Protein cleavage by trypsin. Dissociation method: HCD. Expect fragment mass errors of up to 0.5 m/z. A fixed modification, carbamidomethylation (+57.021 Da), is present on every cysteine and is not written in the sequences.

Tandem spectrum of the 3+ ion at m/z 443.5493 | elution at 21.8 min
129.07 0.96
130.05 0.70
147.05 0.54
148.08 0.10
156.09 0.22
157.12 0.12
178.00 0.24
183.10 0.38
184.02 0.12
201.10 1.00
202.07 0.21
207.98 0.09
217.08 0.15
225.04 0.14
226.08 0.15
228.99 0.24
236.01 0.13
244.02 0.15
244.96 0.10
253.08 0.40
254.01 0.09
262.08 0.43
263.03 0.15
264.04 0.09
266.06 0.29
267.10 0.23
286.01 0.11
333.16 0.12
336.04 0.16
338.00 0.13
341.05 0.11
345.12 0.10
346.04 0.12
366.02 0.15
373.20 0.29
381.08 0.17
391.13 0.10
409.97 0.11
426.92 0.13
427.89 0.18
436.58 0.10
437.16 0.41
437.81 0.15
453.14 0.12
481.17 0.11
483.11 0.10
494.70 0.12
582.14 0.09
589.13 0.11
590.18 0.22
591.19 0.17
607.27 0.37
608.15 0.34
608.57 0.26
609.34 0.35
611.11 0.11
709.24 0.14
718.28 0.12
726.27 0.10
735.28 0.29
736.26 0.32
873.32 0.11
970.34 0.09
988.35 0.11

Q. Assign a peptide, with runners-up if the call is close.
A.
  LDLDHKSEEDK | firm, 99%

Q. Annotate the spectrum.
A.
147.05 y1 +K
262.08 y2 +D
391.13 y3 +E
607.27 y5 +SE
735.28 y6 +K
437.16 y7++ +H
494.70 y8++ +D
228.99 b2 +LD
129.07 y1-H2O
590.18 y5-NH3
718.28 y6-NH3
970.34 y8-NH3
201.10 a2
437.81 prec-H2O+++

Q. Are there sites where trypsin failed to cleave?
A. Missed sites: 1, after K6.

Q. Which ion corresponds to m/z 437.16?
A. The ion observed at m/z 437.16 is y7++. It represents the last 7 residues (HKSEEDK), charge 2+.

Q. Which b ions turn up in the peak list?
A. b2.